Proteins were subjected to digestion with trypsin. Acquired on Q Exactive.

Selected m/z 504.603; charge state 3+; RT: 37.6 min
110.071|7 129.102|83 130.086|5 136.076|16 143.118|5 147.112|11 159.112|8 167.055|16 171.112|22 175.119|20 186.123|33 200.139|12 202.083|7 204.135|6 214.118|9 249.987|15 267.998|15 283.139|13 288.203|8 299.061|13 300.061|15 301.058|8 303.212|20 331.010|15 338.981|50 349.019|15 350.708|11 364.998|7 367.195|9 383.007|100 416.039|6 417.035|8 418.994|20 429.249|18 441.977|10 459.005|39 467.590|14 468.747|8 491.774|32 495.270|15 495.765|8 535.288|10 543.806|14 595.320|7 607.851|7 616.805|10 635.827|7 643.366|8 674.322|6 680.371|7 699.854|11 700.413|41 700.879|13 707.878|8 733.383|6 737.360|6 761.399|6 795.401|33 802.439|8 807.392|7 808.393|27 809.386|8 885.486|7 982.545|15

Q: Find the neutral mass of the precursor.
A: It is 1510.787 Da, since (m/z − 1.00728) × 3 gives that value.

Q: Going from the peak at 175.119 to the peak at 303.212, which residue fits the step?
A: The match is lysine (K): gap 128.093, residue mass 128.095.

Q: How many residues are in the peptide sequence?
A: A total of 15 residues.

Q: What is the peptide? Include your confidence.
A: {"LGASNSPGQPNSVKR": "99%"}

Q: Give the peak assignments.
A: 175.12 is y1, 303.21 is y2, 700.41 is y6, 350.71 is y6 2+, 885.49 is y8, 982.55 is y9, 491.77 is y9 2+, 535.29 is y10 2+, 635.83 is y12 2+, 699.85 is y14 2+, 171.11 is b2, 143.12 is a2